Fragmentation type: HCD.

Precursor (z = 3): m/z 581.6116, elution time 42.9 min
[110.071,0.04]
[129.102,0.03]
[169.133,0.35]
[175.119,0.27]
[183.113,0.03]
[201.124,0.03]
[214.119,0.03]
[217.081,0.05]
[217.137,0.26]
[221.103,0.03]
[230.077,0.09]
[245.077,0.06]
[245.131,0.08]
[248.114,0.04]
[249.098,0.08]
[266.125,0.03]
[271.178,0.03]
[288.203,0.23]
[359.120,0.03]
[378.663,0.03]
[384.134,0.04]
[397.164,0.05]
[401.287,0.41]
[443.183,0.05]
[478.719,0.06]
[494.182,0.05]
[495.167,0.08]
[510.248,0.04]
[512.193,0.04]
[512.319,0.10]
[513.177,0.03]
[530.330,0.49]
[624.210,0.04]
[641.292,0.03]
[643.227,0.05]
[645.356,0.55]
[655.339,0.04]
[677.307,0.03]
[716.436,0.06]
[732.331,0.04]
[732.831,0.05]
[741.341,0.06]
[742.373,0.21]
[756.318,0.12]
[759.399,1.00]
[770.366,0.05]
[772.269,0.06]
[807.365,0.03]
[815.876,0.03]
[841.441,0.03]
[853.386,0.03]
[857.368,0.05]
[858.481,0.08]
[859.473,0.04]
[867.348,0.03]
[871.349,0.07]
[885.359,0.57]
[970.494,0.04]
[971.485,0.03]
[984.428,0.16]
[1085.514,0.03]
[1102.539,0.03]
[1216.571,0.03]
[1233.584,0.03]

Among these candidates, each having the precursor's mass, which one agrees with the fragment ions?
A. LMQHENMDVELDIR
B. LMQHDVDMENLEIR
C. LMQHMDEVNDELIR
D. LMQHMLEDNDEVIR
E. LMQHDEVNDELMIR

C
Series b and y, matched ions: 6 for A, 6 for B, 16 for C, 7 for D and 6 for E.

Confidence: very high, 99%
Annotation: imm H = 110.071, y1 = 175.119, int(VN) = 214.119, int(DE-CO) = 217.081, a2 = 217.137, int(ND) = 230.077, int(DE) = 245.077, b2 = 245.131, int(QH) = 266.125, y2-NH3 = 271.178, y2 = 288.203, int(NDE) = 359.120, b6²⁺ = 378.663, int(HMD) = 384.134, int(MQH) = 397.164, y3 = 401.287, b7²⁺ = 443.183, b4 = 510.248, int(QHMD) = 512.193, y4-H2O = 512.319, int(HMDE) = 513.177, y4 = 530.330, b5 = 641.292, y5 = 645.356, y11-NH3²⁺ = 677.307, y12-NH3²⁺ = 741.341, y6-NH3 = 742.373, b6 = 756.318, y6 = 759.399, y7-NH3 = 841.441, a7 = 857.368, b7-H2O = 867.348, b7 = 885.359, b8 = 984.428, y9-NH3 = 1085.514, y9 = 1102.539, y10 = 1233.584